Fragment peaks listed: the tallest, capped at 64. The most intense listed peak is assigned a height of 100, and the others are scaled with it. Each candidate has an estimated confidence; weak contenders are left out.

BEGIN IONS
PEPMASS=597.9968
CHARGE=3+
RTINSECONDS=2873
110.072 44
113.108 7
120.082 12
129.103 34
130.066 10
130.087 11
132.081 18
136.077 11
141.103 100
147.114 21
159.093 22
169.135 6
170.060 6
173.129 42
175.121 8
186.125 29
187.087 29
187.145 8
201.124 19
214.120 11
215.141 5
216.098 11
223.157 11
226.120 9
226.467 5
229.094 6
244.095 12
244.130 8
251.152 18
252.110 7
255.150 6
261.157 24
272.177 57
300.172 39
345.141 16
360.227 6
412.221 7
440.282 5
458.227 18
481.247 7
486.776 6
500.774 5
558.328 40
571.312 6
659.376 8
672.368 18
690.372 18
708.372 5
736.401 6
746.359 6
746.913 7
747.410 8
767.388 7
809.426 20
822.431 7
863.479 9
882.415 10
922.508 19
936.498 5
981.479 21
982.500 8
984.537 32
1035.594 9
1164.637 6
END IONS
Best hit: LWITNEIIHNPTVNK, likely, 70% or IWITNEIIHNPTVNK, unlikely, 30%
Mass alone cannot separate the I and L versions.
Neutral mass: 1790.969 Da
Assignments (first sequence): {"y1 +K": 147.114, "y2 +N": 261.157, "y3 +V": 360.227, "y5 +PT": 558.328, "y6 +N": 672.368, "y7 +H": 809.426, "y8 +I": 922.508, "y9 +I": 1035.594, "y10 +E": 1164.637, "y12^2 +TN": 690.372, "y13^2 +I": 746.913, "b2 +LW": 300.172, "y1-H2O": 129.103, "y1-NH3": 130.087, "y2-NH3": 244.130, "b12-NH3^2": 708.372, "a2": 272.177, "internal TNE": 345.141, "internal NPTV": 412.221, "internal ITNE": 458.227, "H immonium": 110.072, "W immonium": 159.093, "y13^2+i": 747.410}

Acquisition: Enzymatic digestion was performed using trypsin. Fragment ions were generated by HCD.